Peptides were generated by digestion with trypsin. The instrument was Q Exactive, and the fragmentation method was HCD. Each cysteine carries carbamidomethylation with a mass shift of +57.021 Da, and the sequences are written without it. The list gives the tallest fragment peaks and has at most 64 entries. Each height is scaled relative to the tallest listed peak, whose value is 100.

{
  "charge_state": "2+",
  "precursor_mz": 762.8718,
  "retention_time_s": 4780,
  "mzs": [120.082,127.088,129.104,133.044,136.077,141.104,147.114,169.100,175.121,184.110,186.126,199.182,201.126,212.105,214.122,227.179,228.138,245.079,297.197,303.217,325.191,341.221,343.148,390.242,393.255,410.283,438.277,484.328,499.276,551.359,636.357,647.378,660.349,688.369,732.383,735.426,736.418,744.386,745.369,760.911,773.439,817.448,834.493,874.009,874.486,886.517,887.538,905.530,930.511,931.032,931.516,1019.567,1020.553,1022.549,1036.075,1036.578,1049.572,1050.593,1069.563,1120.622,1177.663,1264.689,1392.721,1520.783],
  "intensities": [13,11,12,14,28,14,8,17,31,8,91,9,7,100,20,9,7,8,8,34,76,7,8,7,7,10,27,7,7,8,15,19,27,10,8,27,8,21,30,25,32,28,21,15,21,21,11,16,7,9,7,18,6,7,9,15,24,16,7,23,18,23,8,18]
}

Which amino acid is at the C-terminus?
The residue is arginine (R).

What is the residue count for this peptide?
It has 13 residues.

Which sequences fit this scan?
1. DECTNAVVNFLSR (99%)

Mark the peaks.
120.082 imm F, 133.044 imm C(cam), 175.121 y(1), 245.079 b(2), 636.357 y(5), 735.426 y(6), 834.493 y(7), 905.530 y(8), 1019.567 y(9), 1120.622 y(10)

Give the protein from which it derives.
Enoyl-CoA delta isomerase 2 (ECI2, O75521), residues 378 to 390.

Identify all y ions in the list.
y1, y5, y6, y7, y8, y9 and y10.

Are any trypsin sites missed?
None were missed.